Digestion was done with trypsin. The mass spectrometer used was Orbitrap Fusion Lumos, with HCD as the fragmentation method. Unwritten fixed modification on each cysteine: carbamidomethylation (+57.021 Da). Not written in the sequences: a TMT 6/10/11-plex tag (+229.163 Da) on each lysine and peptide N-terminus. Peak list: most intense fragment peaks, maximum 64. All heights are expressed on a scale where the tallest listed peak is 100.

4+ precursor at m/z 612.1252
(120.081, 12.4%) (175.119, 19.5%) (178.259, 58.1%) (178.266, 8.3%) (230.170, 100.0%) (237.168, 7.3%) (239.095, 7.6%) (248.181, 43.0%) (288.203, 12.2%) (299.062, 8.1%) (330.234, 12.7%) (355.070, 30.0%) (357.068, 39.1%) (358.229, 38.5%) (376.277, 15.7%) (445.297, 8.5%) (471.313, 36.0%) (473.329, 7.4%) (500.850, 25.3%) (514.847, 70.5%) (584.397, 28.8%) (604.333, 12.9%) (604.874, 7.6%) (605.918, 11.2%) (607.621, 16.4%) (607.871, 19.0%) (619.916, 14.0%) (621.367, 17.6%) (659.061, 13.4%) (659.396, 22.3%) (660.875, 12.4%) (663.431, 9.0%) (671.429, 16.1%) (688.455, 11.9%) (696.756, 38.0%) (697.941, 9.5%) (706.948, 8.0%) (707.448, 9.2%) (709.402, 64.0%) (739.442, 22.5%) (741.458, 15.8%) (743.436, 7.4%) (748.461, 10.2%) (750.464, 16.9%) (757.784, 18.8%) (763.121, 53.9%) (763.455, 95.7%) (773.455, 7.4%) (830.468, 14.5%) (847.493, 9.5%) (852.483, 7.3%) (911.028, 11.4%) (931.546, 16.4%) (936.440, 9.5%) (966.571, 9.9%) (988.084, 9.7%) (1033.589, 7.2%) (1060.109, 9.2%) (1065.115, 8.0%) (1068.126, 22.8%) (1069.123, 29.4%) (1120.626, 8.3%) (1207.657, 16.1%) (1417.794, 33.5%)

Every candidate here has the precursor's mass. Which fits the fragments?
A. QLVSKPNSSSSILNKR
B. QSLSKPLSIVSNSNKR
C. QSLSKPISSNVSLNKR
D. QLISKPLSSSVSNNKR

Choice D, QLISKPLSSSVSNNKR. How many b and y ions does each candidate match? 7 for A, 7 for B, 4 for C and 23 for D.

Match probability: 99%
Marked peaks:
m/z 175.119: y1
m/z 230.170: intact tag
m/z 330.234: a1
m/z 358.229: b1
m/z 445.297: int SK
m/z 471.313: b2
m/z 514.847: b5²⁺
m/z 584.397: b3
m/z 604.333: y9²⁺
m/z 607.621: prec-H2O⁴⁺
m/z 607.871: prec-NH3⁴⁺
m/z 619.916: b7²⁺
m/z 621.367: y13³⁺
m/z 659.061: y14³⁺
m/z 659.396: y14³⁺+i
m/z 660.875: y10²⁺
m/z 663.431: b8²⁺
m/z 671.429: b4
m/z 696.756: y15³⁺
m/z 697.941: b9-H2O²⁺
m/z 706.948: b9²⁺
m/z 707.448: b9²⁺+i
m/z 709.402: y11²⁺
m/z 741.458: b10-H2O²⁺
m/z 743.436: y4-NH3
m/z 750.464: b10²⁺
m/z 830.468: y5-NH3
m/z 847.493: y5
m/z 931.546: y13²⁺
m/z 988.084: y14²⁺
m/z 1033.589: y7
m/z 1120.626: y8
m/z 1207.657: y9
m/z 1417.794: y11